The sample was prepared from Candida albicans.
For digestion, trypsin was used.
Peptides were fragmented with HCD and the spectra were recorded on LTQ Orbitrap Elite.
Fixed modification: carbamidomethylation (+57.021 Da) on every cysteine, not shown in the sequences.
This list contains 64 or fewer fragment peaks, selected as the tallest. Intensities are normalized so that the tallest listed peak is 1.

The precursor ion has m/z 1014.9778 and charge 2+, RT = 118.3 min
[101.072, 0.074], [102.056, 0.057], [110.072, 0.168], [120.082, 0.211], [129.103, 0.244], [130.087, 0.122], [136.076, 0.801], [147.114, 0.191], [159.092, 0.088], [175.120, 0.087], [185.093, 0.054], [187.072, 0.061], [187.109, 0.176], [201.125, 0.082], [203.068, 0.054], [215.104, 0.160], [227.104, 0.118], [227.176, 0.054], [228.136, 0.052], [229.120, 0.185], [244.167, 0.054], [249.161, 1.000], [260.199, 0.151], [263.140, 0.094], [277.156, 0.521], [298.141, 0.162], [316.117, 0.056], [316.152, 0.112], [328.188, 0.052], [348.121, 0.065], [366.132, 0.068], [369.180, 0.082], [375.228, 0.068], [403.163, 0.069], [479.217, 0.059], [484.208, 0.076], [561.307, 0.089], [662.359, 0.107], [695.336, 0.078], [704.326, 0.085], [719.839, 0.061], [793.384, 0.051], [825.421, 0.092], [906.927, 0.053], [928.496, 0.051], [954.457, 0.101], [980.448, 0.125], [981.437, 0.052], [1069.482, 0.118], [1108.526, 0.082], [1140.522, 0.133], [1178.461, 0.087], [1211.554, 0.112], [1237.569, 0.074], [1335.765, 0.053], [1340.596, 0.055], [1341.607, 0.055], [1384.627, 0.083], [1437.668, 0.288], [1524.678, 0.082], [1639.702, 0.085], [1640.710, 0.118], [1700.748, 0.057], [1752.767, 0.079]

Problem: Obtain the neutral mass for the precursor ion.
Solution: A neutral mass of 2027.941 Da follows from (m/z − 1.00728) × 2.

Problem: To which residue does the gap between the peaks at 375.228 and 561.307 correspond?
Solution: The observed gap, 186.079, agrees with the residue mass of tryptophan (W), 186.079.

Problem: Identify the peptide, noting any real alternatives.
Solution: {"YIIDSPEAADEYTWDLK": "99%"}

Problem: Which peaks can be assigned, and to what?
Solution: 102.056: imm. E, 129.103: y1-H2O, 130.087: y1-NH3, 136.076: imm. Y, 147.114: y1, 159.092: imm. W, 185.093: int. SP, 187.072: int. AD, 201.125: int. ID-CO, 203.068: int. DS, 227.104: int. PE, 227.176: int. II, 229.120: int. ID, 249.161: a2, 260.199: y2, 277.156: b2, 298.141: int. PEA, 316.117: int. ADE, 316.152: int. IDS, 369.180: int. PEAA, 375.228: y3, 403.163: int. TWD, 484.208: int. PEAAD, 561.307: y4, 662.359: y5, 825.421: y6, 954.457: y7, 1069.482: y8, 1140.522: y9, 1211.554: y10, 1340.596: y11, 1341.607: y11 M+1, 1437.668: y12, 1524.678: y13, 1639.702: y14, 1640.710: y14 M+1, 1752.767: y15

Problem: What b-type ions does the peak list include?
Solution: b2.

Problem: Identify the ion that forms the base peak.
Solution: m/z: 249.161 | Ion: a2 | Description: the first 2 residues (YI), charge 1+, minus CO

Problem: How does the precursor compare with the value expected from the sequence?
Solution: Theory gives m/z 1014.9755; the error is then +2.3 ppm.